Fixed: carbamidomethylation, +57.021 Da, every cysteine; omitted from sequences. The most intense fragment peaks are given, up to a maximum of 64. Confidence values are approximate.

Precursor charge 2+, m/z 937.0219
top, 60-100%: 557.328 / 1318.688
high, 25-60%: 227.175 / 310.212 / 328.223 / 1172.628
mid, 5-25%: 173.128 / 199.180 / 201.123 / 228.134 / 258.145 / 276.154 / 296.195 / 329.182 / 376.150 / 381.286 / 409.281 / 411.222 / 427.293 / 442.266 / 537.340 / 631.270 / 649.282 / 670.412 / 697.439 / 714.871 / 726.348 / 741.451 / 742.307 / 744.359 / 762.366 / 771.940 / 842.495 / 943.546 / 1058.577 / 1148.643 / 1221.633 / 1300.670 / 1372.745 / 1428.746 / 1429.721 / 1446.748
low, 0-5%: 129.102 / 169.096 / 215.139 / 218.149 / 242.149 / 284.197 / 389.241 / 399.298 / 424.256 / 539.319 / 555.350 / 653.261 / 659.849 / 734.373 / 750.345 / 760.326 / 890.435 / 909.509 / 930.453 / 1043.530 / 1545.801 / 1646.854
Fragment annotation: 129.102 is y1-H2O; 169.096 is int. PA; 173.128 is int. TV-CO; 199.180 is a2; 201.123 is int. TV; 215.139 is int. IT; 227.175 is b2; 228.134 is int. VQ; 258.145 is y2-H2O; 276.154 is y2; 310.212 is b3-H2O; 328.223 is b3; 329.182 is int. TVQ; 376.150 is int. PYD; 389.241 is y3; 399.298 is a4; 409.281 is b4-H2O; 411.222 is int. PAIE; 427.293 is b4; 442.266 is y4-H2O; 537.340 is b5-H2O; 539.319 is y5-H2O; 555.350 is b5; 557.328 is y5; 649.282 is int. PYDTTA; 659.849 is y12++; 670.412 is y6; 714.871 is y13-H2O++; 741.451 is y7; 842.495 is y8; 943.546 is y9; 1058.577 is y10; 1221.633 is y11; 1300.670 is y12-H2O; 1318.688 is y12; 1428.746 is y13-H2O; 1429.721 is y13-NH3; 1446.748 is y13; 1545.801 is y14; 1646.854 is y15
Ranked matches: {"LITVQPYDTTALPAIEK": "99%"}
Modifications: none; Calculated monoisotopic mass: 1872.0244 Da; Intensity explained: 78%; Bond coverage: 13 of 16; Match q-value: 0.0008; From protein: Ribosome-recycling factor (frr, E6MF54); Taxon: Pseudoramibacter alactolyticus; Measured neutral mass: 1872.029 Da; Order not shown by the fragments: P13-A14, E16-K17

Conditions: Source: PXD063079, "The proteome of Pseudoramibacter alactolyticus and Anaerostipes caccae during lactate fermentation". The study's record names Anaerostipes caccae and Pseudoramibacter alactolyticus. Sample conditions: material: cells; time: mid-exponential phase. The digesting enzyme was trypsin. Spectra from Q Exactive, fragmentation method HCD.